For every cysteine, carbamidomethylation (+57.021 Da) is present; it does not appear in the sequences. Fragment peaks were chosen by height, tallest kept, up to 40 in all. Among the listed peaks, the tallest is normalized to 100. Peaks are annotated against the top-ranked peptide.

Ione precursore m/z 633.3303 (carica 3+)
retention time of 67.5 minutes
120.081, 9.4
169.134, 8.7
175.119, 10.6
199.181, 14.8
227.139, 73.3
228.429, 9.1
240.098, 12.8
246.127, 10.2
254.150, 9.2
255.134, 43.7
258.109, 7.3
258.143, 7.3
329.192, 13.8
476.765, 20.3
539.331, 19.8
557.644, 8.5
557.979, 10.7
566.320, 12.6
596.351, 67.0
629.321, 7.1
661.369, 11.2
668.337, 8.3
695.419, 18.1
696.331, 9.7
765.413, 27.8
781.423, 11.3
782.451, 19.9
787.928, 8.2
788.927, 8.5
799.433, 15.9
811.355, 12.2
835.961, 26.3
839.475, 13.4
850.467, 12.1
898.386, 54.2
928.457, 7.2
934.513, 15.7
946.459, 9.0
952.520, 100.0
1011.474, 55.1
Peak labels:
y1 +R: 175.119
y3 +GP: 329.192
y5 +PI: 539.331
y6 +G: 596.351
y7 +V: 695.419
y8 +S: 782.451
y9 +G: 839.475
y10 +P(ox): 952.520
y10(2+): 476.765
b3 +SGL: 258.143
b7: 629.321
b9 +GL: 799.433
b10 +M(ox): 946.459
y8-NH3: 765.413
y10-H2O: 934.513
b8-H2O: 668.337
b9-H2O: 781.423
b10-H2O: 928.457
int P(ox)GS-H2O: 240.098
int VGP: 254.150
int P(ox)GS: 258.109
Best candidate: SGLGSQVGLM(ox)P(ox)GSVGPIGPR [90%]
Monoisotopic mass: 1896.9727 Da; Explained intensity: 51%; Bonds covered: 11 of 19; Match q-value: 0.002; Protein: Collagen type V alpha 2 chain (Col5a2, A0ABK0LY08); Protein positions: 204-223; Order not shown by the fragments: S1-L3, G4-V7, G8-L9, P16-I17, G18-P19

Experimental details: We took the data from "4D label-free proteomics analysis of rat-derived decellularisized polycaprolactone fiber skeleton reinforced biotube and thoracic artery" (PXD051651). The sample originates from Rattus norvegicus. Recorded for this sample: material: decellularized polycaprolactone fiber reinforced biotube. Protease used: trypsin. Recorded with HCD fragmentation (instrument: Orbitrap Fusion).